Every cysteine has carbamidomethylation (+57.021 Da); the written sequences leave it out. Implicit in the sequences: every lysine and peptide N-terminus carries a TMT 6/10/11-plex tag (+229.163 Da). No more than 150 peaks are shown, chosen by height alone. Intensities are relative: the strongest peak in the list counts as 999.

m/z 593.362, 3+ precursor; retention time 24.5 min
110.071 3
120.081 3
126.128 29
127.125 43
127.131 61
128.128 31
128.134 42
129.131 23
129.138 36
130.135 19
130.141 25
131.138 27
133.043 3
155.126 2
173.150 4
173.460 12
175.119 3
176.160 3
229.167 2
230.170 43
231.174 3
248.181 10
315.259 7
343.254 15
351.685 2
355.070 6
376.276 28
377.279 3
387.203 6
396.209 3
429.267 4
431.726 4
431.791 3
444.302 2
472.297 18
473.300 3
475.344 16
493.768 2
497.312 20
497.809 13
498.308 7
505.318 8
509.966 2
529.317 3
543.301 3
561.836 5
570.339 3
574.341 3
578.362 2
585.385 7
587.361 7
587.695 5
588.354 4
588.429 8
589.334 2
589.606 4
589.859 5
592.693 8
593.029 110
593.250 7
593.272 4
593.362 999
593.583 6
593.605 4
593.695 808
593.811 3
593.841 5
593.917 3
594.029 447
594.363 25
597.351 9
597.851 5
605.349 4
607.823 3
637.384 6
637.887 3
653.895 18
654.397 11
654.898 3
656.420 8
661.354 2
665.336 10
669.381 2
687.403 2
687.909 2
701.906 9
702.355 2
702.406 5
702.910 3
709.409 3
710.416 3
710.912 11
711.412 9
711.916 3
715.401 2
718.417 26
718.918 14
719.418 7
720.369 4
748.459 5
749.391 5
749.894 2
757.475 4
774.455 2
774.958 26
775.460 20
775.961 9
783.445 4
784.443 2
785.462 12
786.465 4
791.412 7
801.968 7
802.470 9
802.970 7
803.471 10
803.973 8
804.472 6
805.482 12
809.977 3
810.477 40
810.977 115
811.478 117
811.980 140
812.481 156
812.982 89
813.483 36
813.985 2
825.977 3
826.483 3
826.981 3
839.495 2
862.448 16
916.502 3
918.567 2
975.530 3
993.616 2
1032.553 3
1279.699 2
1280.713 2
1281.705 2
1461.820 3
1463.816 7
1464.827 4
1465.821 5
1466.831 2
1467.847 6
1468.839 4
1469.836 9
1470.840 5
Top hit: LELAEMKEK (very strong, 99%)
Modifications: only the fixed ones; Formula: C71[13C]12H143N14[15N]3O22S; Calculated monoisotopic mass: 1777.0628 Da; Share of listed intensity explained: 58%; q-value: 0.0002; From protein: c-Myc-binding protein (MYCBP, Q99417); Protein's organism: Homo sapiens; Measured neutral mass: 1777.064 Da; Residues whose order the peaks leave open: none
Assigned peaks:
126.13 → reporter ion
127.13 → reporter ion
127.13 → reporter ion
128.13 → reporter ion
128.13 → reporter ion
129.13 → reporter ion
129.14 → reporter ion
130.14 → reporter ion
130.14 → reporter ion
131.14 → reporter ion
230.17 → cleaved tag
231.17 → cleaved tag M+1
315.26 → a1
343.25 → b1
376.28 → y1
377.28 → y1 M+1
431.79 → y3²⁺
444.30 → a2
472.30 → b2
473.30 → b2 M+1
497.31 → y4²⁺
505.32 → y2
561.84 → y5²⁺
585.39 → b3
587.36 → prec-H2O³⁺
587.70 → prec-H2O³⁺ M+1
593.36 → prec³⁺
593.70 → prec³⁺ M+1
597.35 → y6²⁺
597.85 → y6²⁺ M+1
637.38 → b7²⁺
637.89 → b7²⁺ M+1
653.90 → y7²⁺
654.40 → y7²⁺ M+1
654.90 → y7²⁺ M+2
656.42 → b4
701.91 → b8²⁺
702.41 → b8²⁺ M+1
702.91 → b8²⁺ M+2
709.41 → y8-H2O²⁺
718.42 → y8²⁺
718.92 → y8²⁺ M+1
719.42 → y8²⁺ M+2
785.46 → b5
786.47 → b5 M+1
916.50 → b6
993.62 → y4
Apparently also in the isolation window: STSGGTAALGCLVK (3+), giving y2 475.34, y3 588.43, b6 720.37, y4 748.46, b7 791.41, y5 805.48, b8 862.45, y6 918.57, b9 975.53, b10 1032.55, y13 1463.82

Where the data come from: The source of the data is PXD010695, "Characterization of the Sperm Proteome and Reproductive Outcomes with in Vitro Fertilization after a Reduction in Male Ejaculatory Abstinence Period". Organism(s): Homo sapiens. The sample: material: sperm from semen; clinical group: normal. Digestion was done with trypsin. Acquisition details: instrument Orbitrap Fusion, fragmentation HCD.